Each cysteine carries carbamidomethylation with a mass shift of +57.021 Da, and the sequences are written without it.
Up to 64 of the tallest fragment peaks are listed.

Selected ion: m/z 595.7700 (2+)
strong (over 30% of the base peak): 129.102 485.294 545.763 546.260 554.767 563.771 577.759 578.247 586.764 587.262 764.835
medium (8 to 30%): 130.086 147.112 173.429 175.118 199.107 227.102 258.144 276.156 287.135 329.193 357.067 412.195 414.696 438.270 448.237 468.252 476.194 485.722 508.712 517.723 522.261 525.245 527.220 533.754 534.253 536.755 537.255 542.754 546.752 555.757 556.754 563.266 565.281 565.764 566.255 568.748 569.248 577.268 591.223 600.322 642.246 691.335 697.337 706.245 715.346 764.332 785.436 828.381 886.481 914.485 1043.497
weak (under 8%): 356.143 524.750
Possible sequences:
* RGM[Oxidation]DDDRGPR - 99%
Calculated monoisotopic mass: 1189.5258 Da
Error: -0.3 ppm
Explained intensity: 32%
From protein: Eukaryotic translation initiation factor 3 subunit A (EIF3A, Q14152)
Protein's organism: Homo sapiens
Order not shown by the fragments: G2-D4, G8-P9
Peak annotations: 175.118 -> y1 | 329.193 -> y3 | 412.195 -> b4-64 | 476.194 -> b4 | 485.294 -> y4 | 485.722 -> y9-64^2+ | 508.712 -> b9^2+ | 517.723 -> y9^2+ | 527.220 -> b5-64 | 563.771 -> precursor-64^2+ | 586.764 -> precursor-18^2+ | 587.262 -> precursor-17^2+ | 591.223 -> b5 | 600.322 -> y5 | 642.246 -> b6-64 | 697.337 -> y6-18 | 706.245 -> b6 | 715.346 -> y6

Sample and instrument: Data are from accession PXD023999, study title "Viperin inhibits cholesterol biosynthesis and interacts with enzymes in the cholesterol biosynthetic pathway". Source species: Homo sapiens. Experimental condition: strain: HEK293T; material: cells; genotype: 3x-FLAG empty vector; treatment: anti-FLAG pull-down; extract: anti-FLAG immunoprecipitation. Digestion enzyme: trypsin. Recorded with HCD fragmentation (instrument: Orbitrap Fusion).